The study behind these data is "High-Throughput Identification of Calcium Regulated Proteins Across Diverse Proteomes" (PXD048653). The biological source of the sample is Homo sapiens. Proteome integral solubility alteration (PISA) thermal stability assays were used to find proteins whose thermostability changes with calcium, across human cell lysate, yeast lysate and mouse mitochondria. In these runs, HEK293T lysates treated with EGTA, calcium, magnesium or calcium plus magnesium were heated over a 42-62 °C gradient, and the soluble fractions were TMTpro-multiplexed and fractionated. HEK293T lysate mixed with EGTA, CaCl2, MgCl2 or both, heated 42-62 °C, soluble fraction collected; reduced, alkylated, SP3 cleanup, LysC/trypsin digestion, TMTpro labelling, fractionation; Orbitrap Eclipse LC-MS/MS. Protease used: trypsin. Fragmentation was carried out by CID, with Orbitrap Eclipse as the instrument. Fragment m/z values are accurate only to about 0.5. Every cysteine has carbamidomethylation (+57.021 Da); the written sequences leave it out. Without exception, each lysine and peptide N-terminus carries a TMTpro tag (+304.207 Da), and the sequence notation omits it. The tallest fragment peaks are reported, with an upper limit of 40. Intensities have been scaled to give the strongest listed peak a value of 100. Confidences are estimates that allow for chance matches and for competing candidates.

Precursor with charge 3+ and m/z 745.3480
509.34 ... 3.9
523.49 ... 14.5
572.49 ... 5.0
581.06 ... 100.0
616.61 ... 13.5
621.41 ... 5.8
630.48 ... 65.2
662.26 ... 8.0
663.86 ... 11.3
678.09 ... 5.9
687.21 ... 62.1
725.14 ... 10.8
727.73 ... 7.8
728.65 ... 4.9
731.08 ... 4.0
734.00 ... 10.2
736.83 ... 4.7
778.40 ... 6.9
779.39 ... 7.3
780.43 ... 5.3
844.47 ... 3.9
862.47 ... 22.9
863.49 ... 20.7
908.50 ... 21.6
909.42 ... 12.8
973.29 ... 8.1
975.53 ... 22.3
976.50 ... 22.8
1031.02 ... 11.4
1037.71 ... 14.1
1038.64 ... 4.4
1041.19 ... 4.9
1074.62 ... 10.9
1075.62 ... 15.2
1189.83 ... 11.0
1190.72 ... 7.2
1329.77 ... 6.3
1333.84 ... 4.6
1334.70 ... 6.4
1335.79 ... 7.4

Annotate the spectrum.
{"b6++": 523.49, "b7++": 581.06, "b8-H2O++": 621.41, "b8++": 630.48, "y5": 662.26, "y11++": 663.86, "b9-H2O++": 678.09, "b9++": 687.21, "b4": 779.39, "y7": 862.47, "b5 or b13++": 908.50, "b14++": 973.29, "y8": 975.53, "y9": 1074.62}

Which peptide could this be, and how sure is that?
#1 CGQEEHDVLLSNEEDR | almost certain, 99%